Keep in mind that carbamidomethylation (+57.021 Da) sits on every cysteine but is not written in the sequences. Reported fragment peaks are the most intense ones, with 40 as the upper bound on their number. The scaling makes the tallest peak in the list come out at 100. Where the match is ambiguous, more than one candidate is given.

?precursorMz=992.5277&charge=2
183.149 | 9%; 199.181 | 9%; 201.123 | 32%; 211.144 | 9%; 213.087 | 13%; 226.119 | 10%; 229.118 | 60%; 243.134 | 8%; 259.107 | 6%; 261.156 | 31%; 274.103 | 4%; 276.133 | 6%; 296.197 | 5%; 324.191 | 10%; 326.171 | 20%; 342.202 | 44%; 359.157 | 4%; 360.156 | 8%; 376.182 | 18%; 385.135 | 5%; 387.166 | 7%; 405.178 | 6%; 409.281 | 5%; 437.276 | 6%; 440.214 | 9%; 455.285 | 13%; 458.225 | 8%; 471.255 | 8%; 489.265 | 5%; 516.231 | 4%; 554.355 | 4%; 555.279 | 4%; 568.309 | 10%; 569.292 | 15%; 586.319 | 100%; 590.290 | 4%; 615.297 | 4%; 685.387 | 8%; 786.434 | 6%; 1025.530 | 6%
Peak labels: y5+ (586.319); b2+ (229.118); b3+ (342.202); a2+ (201.123); y2+ (261.156); internal PLD (326.171); y3+ (376.182); y5-NH3+ (569.292); b4+ (455.285); b3-H2O+ (324.191); y5-H2O+ (568.309); internal PLDN (440.214); internal PL (211.144); internal PL-CO (183.149); internal EL (243.134); y6+ (685.387); y4-H2O+ (471.255); b4-H2O+ (437.276); y7+ (786.434); y4+ (489.265); internal ESG (274.103); y3-NH3+ (359.157); b5+ (554.355)
Putative IDs:
1. EVIIVESGELETVPLDNK	0.99
Mods: none
Formula: C87H146N20O32
Calculated mass: 1983.0412 Da
Precursor mass error: -0.2 ppm
Bonds covered: 10 of 17
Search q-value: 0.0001
Protein's organism: Saccharomyces cerevisiae
Measured neutral mass: 1983.041 Da
Order not shown by the fragments: E1-V2, E6-E11, N17-K18

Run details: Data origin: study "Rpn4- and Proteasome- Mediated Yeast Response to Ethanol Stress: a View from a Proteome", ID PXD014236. The sample was prepared from Saccharomyces cerevisiae. Cells lysed by sonication in ProteaseMAX, reduced, alkylated, trypsin digested, desalted on Oasis HLB. Nano LC C18 (120 min gradient) on Q Exactive HF, DDA top 15. Conditions of this sample: medium: YPD. The digest was prepared with trypsin. Instrument | Q Exactive HF.